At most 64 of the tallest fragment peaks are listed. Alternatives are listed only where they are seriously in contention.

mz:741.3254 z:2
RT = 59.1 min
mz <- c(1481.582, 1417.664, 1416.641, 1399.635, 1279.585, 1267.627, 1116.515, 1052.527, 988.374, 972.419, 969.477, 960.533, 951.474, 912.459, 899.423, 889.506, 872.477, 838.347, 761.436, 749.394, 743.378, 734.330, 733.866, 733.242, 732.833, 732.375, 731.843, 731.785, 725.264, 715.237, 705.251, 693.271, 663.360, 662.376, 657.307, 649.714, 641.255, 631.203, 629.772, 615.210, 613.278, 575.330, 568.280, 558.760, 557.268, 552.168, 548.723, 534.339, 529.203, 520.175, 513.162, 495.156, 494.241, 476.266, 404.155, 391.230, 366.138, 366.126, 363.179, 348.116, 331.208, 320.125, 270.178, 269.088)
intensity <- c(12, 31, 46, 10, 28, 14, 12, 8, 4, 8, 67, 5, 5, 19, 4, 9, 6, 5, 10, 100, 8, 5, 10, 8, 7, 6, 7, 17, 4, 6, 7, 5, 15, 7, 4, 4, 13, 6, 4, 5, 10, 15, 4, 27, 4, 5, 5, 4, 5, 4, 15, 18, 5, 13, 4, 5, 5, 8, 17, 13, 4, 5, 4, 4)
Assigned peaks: y(3) +GMR = 363.179, y(4) +L = 476.266, y(5) +V = 575.330, y(7) +SS = 749.394, y(8) +Y = 912.459, y(9) +G = 969.477, y(10) +M(+15.99) = 1116.515, y(10)^2 = 558.760, y(11) +Y = 1279.585, b(3) +DSY = 366.126, b(4) +M(+15.99) = 513.162, b(6) +GY = 733.242, y(7)-17 = 732.375, y(9)-18 = 951.474, b(3)-18 = 348.116, b(4)-18 = 495.156, b(5)-18 = 552.168, b(6)-18 = 715.237, b(9)-18 = 988.374, a(6) = 705.251, int(VLG) = 270.178
Leading candidate: DSYM(+15.99)GYSSVLGMR
Confidence in the match: very strong
Modifications: oxidation on M4
Elemental formula: C62H96N16O22S2
Calculated monoisotopic mass: 1480.6327 Da
Precursor error: +2.4 ppm
Explained intensity: 53%
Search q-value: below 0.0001
Neutral mass: 1480.636 Da
Residues the ladder does not order: D1-S2, G11-R13

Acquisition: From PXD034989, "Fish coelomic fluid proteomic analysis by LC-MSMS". The proteins had been digested by trypsin. The instrument in this experiment was timsTOF Pro.